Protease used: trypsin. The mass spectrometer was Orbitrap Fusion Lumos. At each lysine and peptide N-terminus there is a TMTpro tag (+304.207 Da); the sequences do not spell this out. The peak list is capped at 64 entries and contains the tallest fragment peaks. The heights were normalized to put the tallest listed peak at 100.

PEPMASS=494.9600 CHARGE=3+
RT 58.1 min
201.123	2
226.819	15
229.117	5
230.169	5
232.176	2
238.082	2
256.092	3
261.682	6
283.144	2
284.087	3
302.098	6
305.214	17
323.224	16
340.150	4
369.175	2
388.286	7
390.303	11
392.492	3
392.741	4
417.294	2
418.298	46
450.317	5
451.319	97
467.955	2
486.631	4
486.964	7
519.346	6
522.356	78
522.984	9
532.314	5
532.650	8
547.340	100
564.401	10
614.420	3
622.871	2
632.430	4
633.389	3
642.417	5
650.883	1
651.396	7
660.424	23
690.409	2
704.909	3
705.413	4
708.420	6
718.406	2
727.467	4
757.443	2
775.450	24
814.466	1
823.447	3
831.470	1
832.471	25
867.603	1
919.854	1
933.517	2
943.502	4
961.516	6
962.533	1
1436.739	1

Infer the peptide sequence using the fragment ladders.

The precursor ion (m/z 494.9600, charge 3+) has a neutral mass of 1481.858 Da.

Series: y; read from: C-terminus; start: water plus a proton (19.018):
y1 451.319: +432.301 = K(+304.21)
y2 522.356: +71.037 = A
y3 651.396: +129.040 = E
y4 708.420: +57.024 = G
y5 823.447: +115.027 = D
From the final y ion to the whole peptide (MH+): 659.42 = a stretch of undetermined residues

b series (read from the N-terminus; start 1.007, a proton):
b1 418.298: +417.291 = L/I with the terminal +304.21
b2 547.340: +129.042 = E
b3 660.424: +113.084 = L/I
b4 775.450: +115.026 = D
b5 832.471: +57.021 = G
b6 961.516: +129.045 = E
The whole peptide (MH+ - H2O) lies 503.34 above the last b ion, matching a gap that fits A + K(+304.21) (order open)

The assignment is IEIDGEAK, and calculation gives its mass as 1481.859 Da. The steps do not tell L from I, so the letters chosen there are not shown by the ladders.

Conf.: 0.99
Ion assignments:
m/z 451.319: y1
m/z 522.356: y2
m/z 261.682: y2++
m/z 651.396: y3
m/z 708.420: y4
m/z 823.447: y5
m/z 418.298: b1
m/z 547.340: b2
m/z 660.424: b3
m/z 775.450: b4
m/z 832.471: b5
m/z 961.516: b6
m/z 633.389: y3-H2O
m/z 690.409: y4-H2O
m/z 642.417: b3-H2O
m/z 757.443: b4-H2O
m/z 814.466: b5-H2O
m/z 943.502: b6-H2O
m/z 390.303: a1
m/z 519.346: a2
m/z 632.430: a3
m/z 933.517: a6
m/z 201.123: int ID-CO
m/z 229.117: int ID
m/z 284.087: int DGE-H2O
m/z 302.098: int DGE
m/z 305.214: tag ion